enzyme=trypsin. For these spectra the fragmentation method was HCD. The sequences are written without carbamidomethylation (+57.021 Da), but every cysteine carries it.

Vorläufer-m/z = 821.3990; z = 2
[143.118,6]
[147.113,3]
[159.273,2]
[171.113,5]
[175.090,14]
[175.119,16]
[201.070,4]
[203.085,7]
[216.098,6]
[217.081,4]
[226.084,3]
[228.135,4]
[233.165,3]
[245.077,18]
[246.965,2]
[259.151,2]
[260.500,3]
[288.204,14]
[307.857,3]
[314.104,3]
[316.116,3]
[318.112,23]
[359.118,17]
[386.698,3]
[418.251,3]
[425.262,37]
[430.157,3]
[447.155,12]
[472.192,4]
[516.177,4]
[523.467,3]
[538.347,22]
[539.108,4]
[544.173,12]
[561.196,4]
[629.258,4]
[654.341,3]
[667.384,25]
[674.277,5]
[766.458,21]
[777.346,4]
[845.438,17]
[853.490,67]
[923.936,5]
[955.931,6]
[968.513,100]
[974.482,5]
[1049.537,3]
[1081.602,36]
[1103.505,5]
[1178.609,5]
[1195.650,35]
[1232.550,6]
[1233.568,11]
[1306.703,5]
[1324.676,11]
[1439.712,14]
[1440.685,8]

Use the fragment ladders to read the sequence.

From precursor m/z 821.3990 and charge 2+, the neutral mass comes to 1640.783 Da.

y ions read from the C-terminal end; the starting point is water plus a proton (19.018):
y1 175.119: +156.101 = R
y2 288.204: +113.085 = L/I
y3 425.262: +137.058 = H
y4 538.347: +113.085 = L/I
y5 667.384: +129.037 = E
y6 766.458: +99.074 = V
y7 853.490: +87.032 = S
y8 968.513: +115.023 = D
y9 1081.602: +113.089 = L/I
y10 1195.650: +114.048 = N
y11 1324.676: +129.026 = E
y12 1439.712: +115.036 = D
MH+ exceeds the last y ion by 202.08, corresponding to a mass that would fit A + M, or D + S, or T + T

b series (read from the N-terminus; start 1.007, a proton):
b2 203.085: +202.078 = a mass that would fit A + M, or D + S, or T + T
b3 318.112: +115.027 = D
b4 447.155: +129.043 = E
b5 561.196: +114.041 = N
b6 674.277: +113.081 = L/I

From these steps alone: [202.078 Da]DENLDSVELHLR. Read L as L or I.

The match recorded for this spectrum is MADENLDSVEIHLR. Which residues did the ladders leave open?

MA weighs 202.078, for the gap of 202.078.
Whole peptide: calculated 1640.783 Da, measured 1640.783.

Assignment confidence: very strong, 99%
Peak identities: a2 = 175.090; y1 = 175.119; b2 = 203.085; internal DE-CO = 217.081; internal NL = 228.135; internal DE = 245.077; y2 = 288.204; internal ADE = 316.116; b3 = 318.112; internal DEN = 359.118; y3 = 425.262; internal ADEN = 430.157; b4 = 447.155; y4 = 538.347; b5-NH3 = 544.173; b5 = 561.196; y5 = 667.384; b6 = 674.277; y6 = 766.458; y7 = 853.490; y8 = 968.513; y9 = 1081.602; y10-NH3 = 1178.609; y10 = 1195.650; y11 = 1324.676; y12 = 1439.712